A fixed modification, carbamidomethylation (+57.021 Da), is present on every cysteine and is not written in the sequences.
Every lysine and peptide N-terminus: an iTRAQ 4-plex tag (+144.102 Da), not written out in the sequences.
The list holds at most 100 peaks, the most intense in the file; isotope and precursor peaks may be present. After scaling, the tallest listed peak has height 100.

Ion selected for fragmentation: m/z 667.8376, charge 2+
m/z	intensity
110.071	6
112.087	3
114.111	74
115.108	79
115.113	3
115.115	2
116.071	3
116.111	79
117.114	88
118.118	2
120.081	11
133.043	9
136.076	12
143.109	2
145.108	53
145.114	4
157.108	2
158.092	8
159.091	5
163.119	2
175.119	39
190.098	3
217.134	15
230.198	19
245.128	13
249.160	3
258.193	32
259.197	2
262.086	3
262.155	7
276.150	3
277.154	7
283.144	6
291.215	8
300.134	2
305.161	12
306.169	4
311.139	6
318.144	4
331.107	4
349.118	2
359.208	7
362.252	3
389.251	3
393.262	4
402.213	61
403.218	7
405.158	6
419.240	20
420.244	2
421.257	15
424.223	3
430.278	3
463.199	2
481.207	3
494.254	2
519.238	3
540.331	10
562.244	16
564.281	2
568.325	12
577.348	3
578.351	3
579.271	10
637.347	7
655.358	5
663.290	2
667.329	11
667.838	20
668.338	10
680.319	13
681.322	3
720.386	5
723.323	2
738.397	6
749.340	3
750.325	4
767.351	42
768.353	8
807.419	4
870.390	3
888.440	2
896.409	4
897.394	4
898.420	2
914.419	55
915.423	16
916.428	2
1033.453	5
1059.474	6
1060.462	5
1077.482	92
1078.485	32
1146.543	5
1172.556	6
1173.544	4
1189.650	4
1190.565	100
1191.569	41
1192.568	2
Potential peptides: {"LYFSTCPFR": 0.99}
Formula: C60[13C]3H91N14[15N]O15S | Calculated monoisotopic mass: 1333.6611 Da | Explained intensity: 79% | Bond coverage: 7 of 8 | Protein's organism: Mus musculus | Measured neutral mass: 1333.661 Da | Stretches of unproven order: P7-F8
What each peak is:
1077.48,y8
117.11,tag reporter
115.11,tag reporter
116.11,tag reporter
114.11,tag reporter
402.21,y3-NH3
914.42,y7
145.11,cleaved tag
767.35,y6
175.12,y1
1078.49,y8 isotope
258.19,b1
419.24,y3
667.84,precursor²⁺
230.20,a1
915.42,y7 isotope
562.24,y4-NH3
217.13,internal PF-CO
421.26,b2
680.32,y5
245.13,internal PF
568.33,b3
305.16,y2-NH3
136.08,imm(Y)
120.08,imm(F)
579.27,y4
668.34,precursor²⁺ isotope
540.33,a3
133.04,imm(C(cam))
768.35,y6 isotope
158.09,y1-NH3
637.35,b4-H2O
403.22,y3-NH3 isotope
311.14,internal YF
405.16,internal CPF
283.14,internal YF-CO
1059.47,y8-H2O
738.40,b5-H2O
655.36,b4
1060.46,y8-NH3
897.39,y7-NH3
896.41,y7-H2O
750.33,y6-NH3
393.26,a2
331.11,internal STC-H2O
112.09,imm(R-NH3)
262.09,internal TC
681.32,y5 isotope
115.11,tag reporter
749.34,y6-H2O
115.12,tag reporter
898.42,b6-H2O
349.12,internal STC
157.11,y1-H2O
663.29,y5-NH3
916.43,y7 2nd isotope
118.12,tag reporter isotope
420.24,y3 isotope
259.20,b1 isotope

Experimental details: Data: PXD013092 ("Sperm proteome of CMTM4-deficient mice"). The sample comes from Mus musculus. Recorded for this sample: material: sperm; itraq mix: Cmtm4 knockout and wild type. The digest was prepared with trypsin. What were the spectra measured on? Q Exactive.